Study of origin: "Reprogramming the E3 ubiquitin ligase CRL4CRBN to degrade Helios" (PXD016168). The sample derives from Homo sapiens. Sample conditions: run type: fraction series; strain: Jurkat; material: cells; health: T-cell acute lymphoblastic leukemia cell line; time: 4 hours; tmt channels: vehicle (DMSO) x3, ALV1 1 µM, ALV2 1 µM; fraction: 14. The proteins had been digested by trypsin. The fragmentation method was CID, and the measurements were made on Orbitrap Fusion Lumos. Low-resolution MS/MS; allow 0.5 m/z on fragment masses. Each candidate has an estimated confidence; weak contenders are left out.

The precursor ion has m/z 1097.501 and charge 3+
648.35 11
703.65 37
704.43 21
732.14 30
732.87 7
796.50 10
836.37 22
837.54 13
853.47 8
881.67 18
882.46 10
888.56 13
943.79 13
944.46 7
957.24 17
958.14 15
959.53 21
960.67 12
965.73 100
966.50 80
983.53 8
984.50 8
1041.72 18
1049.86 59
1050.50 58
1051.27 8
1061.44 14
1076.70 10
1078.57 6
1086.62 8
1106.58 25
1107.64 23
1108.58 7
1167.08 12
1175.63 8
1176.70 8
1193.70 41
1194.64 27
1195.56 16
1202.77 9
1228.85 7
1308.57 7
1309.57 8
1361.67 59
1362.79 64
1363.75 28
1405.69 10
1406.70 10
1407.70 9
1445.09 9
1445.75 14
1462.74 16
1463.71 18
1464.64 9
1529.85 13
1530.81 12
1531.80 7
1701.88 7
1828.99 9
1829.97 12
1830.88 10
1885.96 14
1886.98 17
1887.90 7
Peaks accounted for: y5 at 648.35, y7 at 836.37, y11 at 1308.57, y12 at 1405.69, y12^2+ at 703.65, y13 at 1462.74, y13^2+ at 732.14, y16^2+ at 881.67, y18^2+ at 965.73, y20^2+ at 1049.86, b7 at 888.56, b8 at 959.53, b9 at 1106.58, b10 at 1193.70, b12 at 1361.67, b14 at 1529.85, b17 at 1828.99, b18 at 1885.96, b18^2+ at 943.79, b27^2+ at 1445.09, b10-H2O at 1175.63, a9 at 1078.57, y7 iso1 at 837.54, b8 iso1 at 960.67, b10 iso1 at 1194.64, y12 iso1 at 1406.70, y13 iso1 at 1463.71, b14 iso1 at 1530.81, b18 iso1 at 1886.98
Candidates:
1. (+229.16)-GAINMGDAFSPAPAGNQGPPPMM(+15.99)GMNMNNR 70%
2. (+229.16)-GAINMGDAFSPAPAGNQGPPPM(+15.99)MGMNMNNR 15%
Species: Homo sapiens; Measured neutral mass: 3289.481 Da